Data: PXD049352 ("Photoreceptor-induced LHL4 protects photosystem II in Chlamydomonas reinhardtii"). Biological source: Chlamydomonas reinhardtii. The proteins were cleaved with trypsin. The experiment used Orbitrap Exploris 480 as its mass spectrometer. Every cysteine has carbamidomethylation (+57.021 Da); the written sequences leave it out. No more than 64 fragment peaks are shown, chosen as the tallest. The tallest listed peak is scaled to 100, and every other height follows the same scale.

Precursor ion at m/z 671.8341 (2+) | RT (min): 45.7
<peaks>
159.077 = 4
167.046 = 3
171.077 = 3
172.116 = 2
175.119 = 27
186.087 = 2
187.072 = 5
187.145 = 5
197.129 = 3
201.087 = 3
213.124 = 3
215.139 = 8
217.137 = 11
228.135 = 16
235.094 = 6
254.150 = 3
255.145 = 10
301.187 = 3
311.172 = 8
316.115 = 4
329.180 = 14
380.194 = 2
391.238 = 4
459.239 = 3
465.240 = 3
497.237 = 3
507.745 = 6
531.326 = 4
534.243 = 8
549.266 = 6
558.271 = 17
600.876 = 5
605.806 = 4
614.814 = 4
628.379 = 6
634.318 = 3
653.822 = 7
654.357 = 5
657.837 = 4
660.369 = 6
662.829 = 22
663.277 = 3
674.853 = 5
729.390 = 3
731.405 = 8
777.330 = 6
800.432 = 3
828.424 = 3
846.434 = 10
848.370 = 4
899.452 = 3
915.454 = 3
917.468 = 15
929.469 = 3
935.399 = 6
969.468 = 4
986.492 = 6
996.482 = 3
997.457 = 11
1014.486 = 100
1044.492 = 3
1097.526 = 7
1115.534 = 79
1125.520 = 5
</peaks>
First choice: GGLTD[-18.0106]ADAEDLKR 90%
Modified residues: dehydration on D5; Theoretical neutral mass: 1341.6525 Da; Mass error: +0.9 ppm; Intensity explained: 75%; Bonds covered: 9 of 12; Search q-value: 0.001; Protein's organism: Chlamydomonas reinhardtii; Observed mass: 1341.654 Da; Order not fixed by the main ion series: D10-K12
Interpreted peaks: 159.077 [AD-CO internal] | 175.119 [y1] | 187.072 [AD internal] | 187.145 [LT-CO internal] | 197.129 [LT-H2O internal] | 201.087 [AE internal] | 215.139 [LT internal] | 228.135 [b3] | 301.187 [a4] | 311.172 [b4-H2O] | 316.115 [DAE internal] | 329.180 [b4] | 459.239 [y8++] | 497.237 [b6] | 507.745 [y9++] | 531.326 [y4] | 549.266 [y10-H2O++] | 558.271 [y10++] | 605.806 [y11-H2O++] | 614.814 [y11++] | 634.318 [y12-H2O++] | 660.369 [y5] | 662.829 [p-H2O++] | 731.405 [y6] | 828.424 [y7-H2O] | 846.434 [y7] | 899.452 [y8-H2O] | 917.468 [y8] | 996.482 [y9-H2O] | 997.457 [y9-NH3] | 1014.486 [y9] | 1097.526 [y10-H2O] | 1115.534 [y10]